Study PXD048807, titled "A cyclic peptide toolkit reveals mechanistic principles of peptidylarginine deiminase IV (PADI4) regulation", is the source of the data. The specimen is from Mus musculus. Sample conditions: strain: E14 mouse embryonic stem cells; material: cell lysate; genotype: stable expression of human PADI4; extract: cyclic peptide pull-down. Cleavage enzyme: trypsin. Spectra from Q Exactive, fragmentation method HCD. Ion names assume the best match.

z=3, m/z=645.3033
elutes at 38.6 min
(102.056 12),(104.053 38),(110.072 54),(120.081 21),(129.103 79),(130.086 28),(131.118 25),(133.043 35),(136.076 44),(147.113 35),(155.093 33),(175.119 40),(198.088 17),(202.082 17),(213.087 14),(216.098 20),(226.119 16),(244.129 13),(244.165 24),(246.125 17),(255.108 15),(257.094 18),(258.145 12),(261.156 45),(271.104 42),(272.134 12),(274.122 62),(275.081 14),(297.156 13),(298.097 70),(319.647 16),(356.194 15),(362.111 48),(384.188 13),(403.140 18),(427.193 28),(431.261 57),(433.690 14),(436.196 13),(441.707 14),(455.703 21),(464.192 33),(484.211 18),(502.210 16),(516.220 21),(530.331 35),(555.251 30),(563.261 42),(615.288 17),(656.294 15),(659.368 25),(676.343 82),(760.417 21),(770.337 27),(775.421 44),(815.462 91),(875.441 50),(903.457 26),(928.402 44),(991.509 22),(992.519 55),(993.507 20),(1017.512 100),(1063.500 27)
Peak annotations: 147.113 y(1) +K | 261.156 y(2) +N | 431.261 y(4) +GL | 530.331 y(5) +V | 659.368 y(6) +E | 760.417 y(7) +T | 875.441 y(8) +D | 1063.500 y(10) +GM | 272.134 b(2) +DR | 484.211 b(4) +PD | 555.251 b(5) +A | 656.294 b(6) +T | 770.337 b(7) +N | 436.196 b(8)++ +T | 928.402 b(9) +G | 129.103 y(1)-H2O | 130.086 y(1)-NH3 | 244.129 y(2)-NH3 | 255.108 b(2)-NH3 | 319.647 b(6)-H2O++ | 427.193 b(8)-H2O++ | 455.703 b(9)-H2O++ | 102.056 E immonium | 104.053 M immonium
Assignment: DRPDATNTGMDTEVGLNK
Certainty: 99%
Mods: none; Molecular formula: C77H128N24O32S; Calculated monoisotopic mass: 1932.8847 Da; Error: +1.7 ppm; Intensity explained: 35%; Backbone bonds with an ion: 14 of 17; Protein's organism: Mus musculus; Stretches of unproven order: D1-R2, P3-D4, G15-L16